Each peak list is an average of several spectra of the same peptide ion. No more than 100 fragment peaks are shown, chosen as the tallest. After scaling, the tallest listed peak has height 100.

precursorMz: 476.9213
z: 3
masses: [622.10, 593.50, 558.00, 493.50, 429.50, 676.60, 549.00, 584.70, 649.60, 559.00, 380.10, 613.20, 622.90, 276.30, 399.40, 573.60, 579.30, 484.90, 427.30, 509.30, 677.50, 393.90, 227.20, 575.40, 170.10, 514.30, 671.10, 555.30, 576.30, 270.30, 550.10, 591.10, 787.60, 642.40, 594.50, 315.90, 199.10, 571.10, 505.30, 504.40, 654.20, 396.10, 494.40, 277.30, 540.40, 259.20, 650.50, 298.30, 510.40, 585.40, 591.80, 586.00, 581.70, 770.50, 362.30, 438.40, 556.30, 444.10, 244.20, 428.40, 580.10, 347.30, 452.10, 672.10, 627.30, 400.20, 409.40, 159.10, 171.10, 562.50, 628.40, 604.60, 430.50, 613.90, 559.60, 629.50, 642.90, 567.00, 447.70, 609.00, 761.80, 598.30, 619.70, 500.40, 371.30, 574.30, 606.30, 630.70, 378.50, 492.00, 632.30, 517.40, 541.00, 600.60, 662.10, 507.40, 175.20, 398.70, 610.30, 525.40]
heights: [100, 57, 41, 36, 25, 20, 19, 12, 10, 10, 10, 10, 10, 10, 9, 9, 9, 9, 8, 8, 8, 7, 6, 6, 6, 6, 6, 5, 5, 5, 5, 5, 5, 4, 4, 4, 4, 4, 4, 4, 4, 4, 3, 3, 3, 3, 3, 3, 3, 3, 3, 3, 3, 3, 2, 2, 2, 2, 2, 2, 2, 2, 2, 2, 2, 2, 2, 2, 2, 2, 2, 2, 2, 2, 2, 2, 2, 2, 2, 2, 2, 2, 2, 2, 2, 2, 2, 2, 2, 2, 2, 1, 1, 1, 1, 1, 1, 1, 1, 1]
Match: WGAEQVQIWRR (prob. 99%)
Formula: C65H97N21O16
Theoretical neutral mass: 1427.7422 Da
Cleavages seen: 6 of 10
Order not fixed by the main ion series: Q7-R11
Fragment ions: 244.20 = b2; 380.10 = y5 2+; 429.50 = y6 2+; 444.10 = b4; 493.50 = y7 2+; 549.00 = y8-H2O 2+; 558.00 = y8 2+; 593.50 = y9 2+; 622.10 = y10 2+

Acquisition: Derived from Schizosaccharomyces pombe. Fragmentation technique: CID. The fragment scans are low resolution (about ±0.5 m/z).